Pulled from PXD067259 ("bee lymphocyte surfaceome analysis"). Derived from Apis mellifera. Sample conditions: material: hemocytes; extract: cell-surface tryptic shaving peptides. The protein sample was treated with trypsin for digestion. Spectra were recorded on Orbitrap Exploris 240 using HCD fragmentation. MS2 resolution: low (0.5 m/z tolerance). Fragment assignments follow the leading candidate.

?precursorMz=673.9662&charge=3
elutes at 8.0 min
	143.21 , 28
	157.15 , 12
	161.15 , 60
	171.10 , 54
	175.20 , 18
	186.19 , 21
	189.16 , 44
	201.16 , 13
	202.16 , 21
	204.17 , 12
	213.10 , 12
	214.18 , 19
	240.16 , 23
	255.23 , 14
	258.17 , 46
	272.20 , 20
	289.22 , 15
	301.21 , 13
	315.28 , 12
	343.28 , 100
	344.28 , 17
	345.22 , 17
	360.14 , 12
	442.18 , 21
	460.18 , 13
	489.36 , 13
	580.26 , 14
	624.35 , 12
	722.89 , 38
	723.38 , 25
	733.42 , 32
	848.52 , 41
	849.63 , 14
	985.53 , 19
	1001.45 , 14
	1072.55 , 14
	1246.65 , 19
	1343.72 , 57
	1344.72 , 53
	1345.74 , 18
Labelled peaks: 175.20 is y1, 272.20 is y2, 343.28 is y3, 733.42 is y7, 848.52 is y8, 985.53 is y9, 1072.55 is y10, 580.26 is y11^2+, 1246.65 is y12, 1343.72 is y13, 722.89 is y14^2+, 189.16 is b2, 157.15 is y1-18, 255.23 is y2-17, 171.10 is b2-18, 258.17 is b3-18, 460.18 is b5-17, 161.15 is a2, 849.63 is y8 isotope, 1344.72 is y13 isotope
Potential peptides:
* STSSNVTPSSSHDSTSDAPR 99%
Mods: none
Error: -0.5 ppm
Bond coverage: 12 of 19
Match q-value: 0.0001
From protein: Mortality factor 4-like protein 1 isoform X1 (413181, A0A7M7TFL0)
Precursor neutral mass: 2018.877 Da
Order not shown by the fragments: S1-T2, S3-V6, S14-D17